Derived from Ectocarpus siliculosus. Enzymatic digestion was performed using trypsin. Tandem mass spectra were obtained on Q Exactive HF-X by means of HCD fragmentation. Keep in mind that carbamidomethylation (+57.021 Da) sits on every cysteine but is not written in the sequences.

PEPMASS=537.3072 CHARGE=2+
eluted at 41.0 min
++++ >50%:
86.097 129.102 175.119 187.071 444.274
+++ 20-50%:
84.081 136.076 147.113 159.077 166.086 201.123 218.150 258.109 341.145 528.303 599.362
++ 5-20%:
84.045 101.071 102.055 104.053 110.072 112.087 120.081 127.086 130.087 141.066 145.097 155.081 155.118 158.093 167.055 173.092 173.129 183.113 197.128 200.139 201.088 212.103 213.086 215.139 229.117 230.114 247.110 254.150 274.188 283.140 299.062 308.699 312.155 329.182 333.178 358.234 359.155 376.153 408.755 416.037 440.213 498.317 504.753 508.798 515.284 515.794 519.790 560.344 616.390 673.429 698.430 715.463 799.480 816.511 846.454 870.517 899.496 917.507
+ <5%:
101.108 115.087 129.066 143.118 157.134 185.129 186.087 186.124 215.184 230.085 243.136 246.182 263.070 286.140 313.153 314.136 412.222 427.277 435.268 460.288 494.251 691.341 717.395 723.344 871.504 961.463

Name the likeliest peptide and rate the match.
1. GEATVTALRR	very strong

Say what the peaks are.
y1 at 175.12; y5 at 616.39; y5++ at 308.70; y6 at 715.46; y6++ at 358.23; y7 at 816.51; y7++ at 408.76; y8++ at 444.27; y9++ at 508.80; b2 at 187.07; b3 at 258.11; b4 at 359.16; b9 at 899.50; y1-NH3 at 158.09; y3-NH3 at 427.28; y4-NH3 at 498.32; y5-NH3 at 599.36; y6-NH3 at 698.43; y7-NH3 at 799.48; y8-NH3 at 870.52; y8-H2O++ at 435.27; b4-H2O at 341.15; b5-H2O at 440.21; a2 at 159.08; a3 at 230.11; a9 at 871.50; prec-H2O++ at 528.30; internal-AT-CO at 145.10; internal-AT-H2O at 155.08; internal-AL-CO at 157.13; internal-AT at 173.09; internal-TV-CO at 173.13; internal-TV-H2O at 183.11; internal-AL at 185.13; internal-EA at 201.09; internal-TV at 201.12; imm. E-H2O at 84.05; imm. L/I at 86.10; imm. E at 102.06; imm. R-NH3 at 112.09

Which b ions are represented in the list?
b2, b3, b4 and b9.